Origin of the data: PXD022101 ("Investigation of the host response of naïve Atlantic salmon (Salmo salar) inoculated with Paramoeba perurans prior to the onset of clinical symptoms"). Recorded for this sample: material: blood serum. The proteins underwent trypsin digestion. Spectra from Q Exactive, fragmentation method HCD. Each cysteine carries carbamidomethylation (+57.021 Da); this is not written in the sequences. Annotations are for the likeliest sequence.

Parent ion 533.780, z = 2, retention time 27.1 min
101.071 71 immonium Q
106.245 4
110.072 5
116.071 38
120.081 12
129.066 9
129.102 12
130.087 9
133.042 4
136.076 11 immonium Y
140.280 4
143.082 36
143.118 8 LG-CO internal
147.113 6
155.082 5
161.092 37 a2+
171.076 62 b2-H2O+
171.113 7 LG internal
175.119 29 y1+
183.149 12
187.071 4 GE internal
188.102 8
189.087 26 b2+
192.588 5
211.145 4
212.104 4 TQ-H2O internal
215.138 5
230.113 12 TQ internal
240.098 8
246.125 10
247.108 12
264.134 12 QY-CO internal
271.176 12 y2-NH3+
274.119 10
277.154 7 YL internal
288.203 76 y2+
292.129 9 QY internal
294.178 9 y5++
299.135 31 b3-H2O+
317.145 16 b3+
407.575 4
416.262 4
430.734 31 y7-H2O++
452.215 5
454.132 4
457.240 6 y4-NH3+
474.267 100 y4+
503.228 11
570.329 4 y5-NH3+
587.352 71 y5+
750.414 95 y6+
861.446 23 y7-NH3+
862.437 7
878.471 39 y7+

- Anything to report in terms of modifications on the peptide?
  Nope.

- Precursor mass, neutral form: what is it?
  1065.545 Da, which is the difference m/z − 1.00728 multiplied by 2.

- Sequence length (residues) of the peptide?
  9 residues.

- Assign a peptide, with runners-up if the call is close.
  STQYLGELR [0.99]

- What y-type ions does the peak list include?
  y1, y2, y4, y5, y6 and y7.

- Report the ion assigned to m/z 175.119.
  m/z 175.119 is identified as y1+, representing the last residue (R), charge 1+.